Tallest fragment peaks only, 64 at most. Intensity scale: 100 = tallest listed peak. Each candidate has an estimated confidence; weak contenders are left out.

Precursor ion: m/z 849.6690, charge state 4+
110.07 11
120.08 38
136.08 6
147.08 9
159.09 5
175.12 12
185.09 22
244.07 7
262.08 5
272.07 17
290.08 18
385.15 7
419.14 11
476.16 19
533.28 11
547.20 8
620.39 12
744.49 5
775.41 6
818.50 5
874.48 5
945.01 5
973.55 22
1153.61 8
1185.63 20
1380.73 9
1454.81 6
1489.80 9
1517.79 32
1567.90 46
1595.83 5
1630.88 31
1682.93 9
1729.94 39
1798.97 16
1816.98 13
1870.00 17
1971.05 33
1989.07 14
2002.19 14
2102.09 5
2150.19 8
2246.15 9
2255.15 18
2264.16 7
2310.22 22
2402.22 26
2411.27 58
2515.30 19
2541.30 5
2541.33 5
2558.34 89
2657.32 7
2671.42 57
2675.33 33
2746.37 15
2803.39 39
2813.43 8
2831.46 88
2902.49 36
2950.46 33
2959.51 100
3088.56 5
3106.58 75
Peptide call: [TMTpro]-EC[Carbamidomethyl]FGAC[Carbamidomethyl]LFTC[Carbamidomethyl]YDLLRPDVVLETAWR
Match probability: 90%
Could also be: none close
Modifications: a TMTpro tag on the N-terminus, carbamidomethylation on C2, carbamidomethylation on C6 and carbamidomethylation on C10
Formula: C146[13C]7H232N36[15N]2O43S3
Calculated mass: 3394.6473 Da
Share of listed intensity explained: 14%
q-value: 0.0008
Source protein: Clathrin heavy chain 1 (Cltc, P11442)
Residues: 1564-1588
Protein's organism: Rattus norvegicus
Neutral mass: 3394.647 Da
Assigned peaks: imm. F 120.08, imm. Y 136.08, imm. W 159.09, y1+ 175.12, y4+ 533.28, y6+ 775.41, y7+ 874.48, y8+ 973.55, y10+ 1185.63, y12+ 1454.81, y13+ 1567.90, y14+ 1682.93

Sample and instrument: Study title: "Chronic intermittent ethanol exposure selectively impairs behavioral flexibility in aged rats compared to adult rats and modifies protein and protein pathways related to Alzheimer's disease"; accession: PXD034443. The sample is from Rattus norvegicus. Sample conditions: material: hippocampus; time: young adult (8 weeks old at start); tmt mix: ethanol gavage and water gavage rats; fraction: 12. Digestion enzyme: trypsin. The mass spectrometer was Q Exactive HF.